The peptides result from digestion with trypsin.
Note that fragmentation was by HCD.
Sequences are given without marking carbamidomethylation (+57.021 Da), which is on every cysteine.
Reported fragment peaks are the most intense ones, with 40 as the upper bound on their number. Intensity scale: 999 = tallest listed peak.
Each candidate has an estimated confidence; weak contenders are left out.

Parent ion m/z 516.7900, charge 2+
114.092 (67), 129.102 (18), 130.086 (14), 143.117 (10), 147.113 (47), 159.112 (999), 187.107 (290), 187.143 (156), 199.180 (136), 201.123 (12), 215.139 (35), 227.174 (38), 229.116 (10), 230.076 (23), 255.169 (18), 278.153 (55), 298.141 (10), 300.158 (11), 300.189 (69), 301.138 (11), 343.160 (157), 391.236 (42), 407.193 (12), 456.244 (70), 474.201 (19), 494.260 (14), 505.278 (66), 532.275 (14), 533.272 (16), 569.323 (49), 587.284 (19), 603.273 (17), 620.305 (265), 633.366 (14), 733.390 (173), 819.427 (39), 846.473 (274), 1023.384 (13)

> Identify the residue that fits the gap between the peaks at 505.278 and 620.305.
gap=115.027; residue=asparagine (N) with deamidation; residue mass=115.027

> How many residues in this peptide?
Peptide length = 9 residues.

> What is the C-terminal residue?
Lysine, written K.

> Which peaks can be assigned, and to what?
y(1) +K 147.11
y(2) +M 278.15
y(3) +L 391.24
y(4) +N 505.28
y(5) +N[Deamidated] 620.31
y(6) +I 733.39
y(7) +L 846.47
b(2) +SV 187.11
b(3) +L 300.19
y(1)-H2O 129.10
y(1)-NH3 130.09
a(2) 159.11
internal LI-CO 199.18
internal IN[Deamidated]-CO 201.12
internal LI 227.17
internal IN[Deamidated] 229.12
internal N[Deamidated]N 230.08
internal IN[Deamidated]N 343.16
internal LIN[Deamidated]N 456.24
internal N[Deamidated]NLM 474.20

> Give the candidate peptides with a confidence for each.
SVLIN[Deamidated]NLMK (good)

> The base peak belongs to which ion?
m/z 159.112 is labelled a(2), which refers to the first 2 residues (SV), charge 1+, minus CO.